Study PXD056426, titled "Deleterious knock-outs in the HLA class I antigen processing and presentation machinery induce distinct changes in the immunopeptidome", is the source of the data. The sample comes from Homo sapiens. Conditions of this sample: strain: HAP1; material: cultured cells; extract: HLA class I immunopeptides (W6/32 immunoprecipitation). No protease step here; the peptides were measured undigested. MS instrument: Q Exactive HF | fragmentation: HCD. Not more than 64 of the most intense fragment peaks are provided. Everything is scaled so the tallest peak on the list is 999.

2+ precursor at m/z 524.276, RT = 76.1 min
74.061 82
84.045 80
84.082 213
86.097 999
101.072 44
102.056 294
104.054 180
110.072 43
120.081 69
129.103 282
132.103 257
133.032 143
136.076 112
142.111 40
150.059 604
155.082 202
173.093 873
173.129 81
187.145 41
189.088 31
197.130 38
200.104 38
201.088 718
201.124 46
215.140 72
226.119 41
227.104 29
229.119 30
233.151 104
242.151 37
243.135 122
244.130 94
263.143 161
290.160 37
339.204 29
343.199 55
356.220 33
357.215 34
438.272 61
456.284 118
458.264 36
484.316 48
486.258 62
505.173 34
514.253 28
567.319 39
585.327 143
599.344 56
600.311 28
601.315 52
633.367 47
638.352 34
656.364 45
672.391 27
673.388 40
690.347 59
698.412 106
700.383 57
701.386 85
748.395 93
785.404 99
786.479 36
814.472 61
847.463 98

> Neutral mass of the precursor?
It is 1046.537 Da, since (m/z − 1.00728) × 2 gives that value.

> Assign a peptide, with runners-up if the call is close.
AEVDKLELM [secure, 99%]

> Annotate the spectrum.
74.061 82 none
84.045 80 E-H2O immonium
84.082 213 K-NH3 immonium
86.097 999 L/I immonium
101.072 44 none
102.056 294 E immonium
104.054 180 M immonium
110.072 43 none
120.081 69 none
129.103 282 none
132.103 257 none
133.032 143 none
136.076 112 none
142.111 40 none
150.059 604 y1
155.082 202 none
173.093 873 a2
173.129 81 none
187.145 41 none
189.088 31 none
197.130 38 none
200.104 38 none
201.088 718 b2
201.124 46 int. EV-CO
215.140 72 int. LE-CO
226.119 41 none
227.104 29 none
229.119 30 int. EV
233.151 104 none
242.151 37 none
243.135 122 int. LE
244.130 94 int. DK
263.143 161 y2
290.160 37 none
339.204 29 none
343.199 55 int. VDK
356.220 33 int. LEL
357.215 34 int. DKL
438.272 61 none
456.284 118 int. VDKL
458.264 36 none
484.316 48 int. KLEL
486.258 62 int. DKLE
505.173 34 none
514.253 28 none
567.319 39 none
585.327 143 none
599.344 56 none
600.311 28 none
601.315 52 none
633.367 47 y5
638.352 34 b6-H2O
656.364 45 b6
672.391 27 none
673.388 40 none
690.347 59 none
698.412 106 none
700.383 57 none
701.386 85 none
748.395 93 y6
785.404 99 b7
786.479 36 none
814.472 61 none
847.463 98 y7

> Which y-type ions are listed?
y1, y2, y5, y6 and y7.

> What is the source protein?
Spindle and kinetochore-associated protein 2 (SKA2, Q8WVK7), residues 3 to 11.

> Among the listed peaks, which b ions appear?
b2, b6 and b7.

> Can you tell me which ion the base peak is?
m/z 86.097 is L/I immonium: the immonium ion of leucine or isoleucine.